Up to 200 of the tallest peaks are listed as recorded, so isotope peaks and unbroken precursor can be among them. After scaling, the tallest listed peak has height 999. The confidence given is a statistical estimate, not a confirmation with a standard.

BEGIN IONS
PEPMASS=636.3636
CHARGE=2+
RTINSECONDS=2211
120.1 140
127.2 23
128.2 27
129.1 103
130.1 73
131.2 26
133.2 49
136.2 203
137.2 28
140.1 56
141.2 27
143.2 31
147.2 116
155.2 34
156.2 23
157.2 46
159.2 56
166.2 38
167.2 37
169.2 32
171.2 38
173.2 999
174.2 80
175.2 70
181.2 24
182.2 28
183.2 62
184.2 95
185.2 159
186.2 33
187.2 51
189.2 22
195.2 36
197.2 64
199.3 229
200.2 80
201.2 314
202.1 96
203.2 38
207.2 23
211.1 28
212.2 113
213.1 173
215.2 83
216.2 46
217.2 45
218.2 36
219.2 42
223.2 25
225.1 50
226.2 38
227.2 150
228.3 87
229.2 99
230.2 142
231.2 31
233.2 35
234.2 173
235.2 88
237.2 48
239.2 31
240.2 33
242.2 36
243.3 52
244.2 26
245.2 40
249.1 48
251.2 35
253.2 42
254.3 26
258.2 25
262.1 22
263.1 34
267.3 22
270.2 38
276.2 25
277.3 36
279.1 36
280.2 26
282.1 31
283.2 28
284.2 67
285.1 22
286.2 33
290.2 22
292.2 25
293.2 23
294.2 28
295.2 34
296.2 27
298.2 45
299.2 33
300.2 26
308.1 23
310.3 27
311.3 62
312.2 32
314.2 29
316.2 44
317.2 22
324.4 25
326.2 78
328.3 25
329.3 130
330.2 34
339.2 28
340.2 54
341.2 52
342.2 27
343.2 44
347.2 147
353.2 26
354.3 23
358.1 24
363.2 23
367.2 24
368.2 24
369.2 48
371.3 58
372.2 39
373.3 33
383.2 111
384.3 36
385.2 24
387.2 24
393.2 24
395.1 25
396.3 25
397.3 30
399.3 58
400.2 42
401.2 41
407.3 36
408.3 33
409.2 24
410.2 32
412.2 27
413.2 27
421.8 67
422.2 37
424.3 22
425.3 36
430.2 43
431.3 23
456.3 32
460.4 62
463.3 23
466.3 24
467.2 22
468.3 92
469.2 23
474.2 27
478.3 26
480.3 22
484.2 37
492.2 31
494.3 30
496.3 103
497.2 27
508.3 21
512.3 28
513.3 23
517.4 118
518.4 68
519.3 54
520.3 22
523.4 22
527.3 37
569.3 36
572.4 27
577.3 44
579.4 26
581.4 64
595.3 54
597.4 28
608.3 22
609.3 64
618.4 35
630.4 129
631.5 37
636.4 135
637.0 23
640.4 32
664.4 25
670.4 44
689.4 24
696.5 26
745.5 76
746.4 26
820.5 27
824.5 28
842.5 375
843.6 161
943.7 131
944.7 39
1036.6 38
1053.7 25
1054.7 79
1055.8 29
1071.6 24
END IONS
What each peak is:
m/z 147.2: y1
m/z 234.2: y2
m/z 347.2: y3
m/z 460.4: y4
m/z 517.4: y5
m/z 630.4: y6
m/z 745.5: y7
m/z 842.5: y8
m/z 943.7: y9
m/z 1071.6: y10
m/z 201.2: b2
m/z 329.3: b3
m/z 430.2: b4
m/z 527.3: b5
m/z 129.1: y1-H2O
m/z 824.5: y8-H2O
m/z 1053.7: y10-H2O
m/z 183.2: b2-H2O
m/z 184.2: b2-NH3
m/z 412.2: b4-H2O
m/z 173.2: a2
m/z 631.5: y6 13C
m/z 746.4: y7 13C
m/z 843.6: y8 13C
m/z 944.7: y9 13C
First choice: SIQTPDLGLLSK
Probability correct: 99%
Modified residues: none
Error: -0.5 ppm
Explained intensity: 31%
Backbone bonds with an ion: 10 of 11
Organism: Apis mellifera
Precursor neutral mass: 1270.713 Da
Peptide ends: one end was not made by the enzyme

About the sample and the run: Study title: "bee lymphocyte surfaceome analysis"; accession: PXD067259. The sample material stems from Apis mellifera. The sample: material: hemocytes; extract: cell-surface tryptic shaving peptides. Digestion protease: trypsin. MS/MS on Orbitrap Exploris 240, fragmentation by HCD. Expect fragment mass errors of up to 0.5 m/z.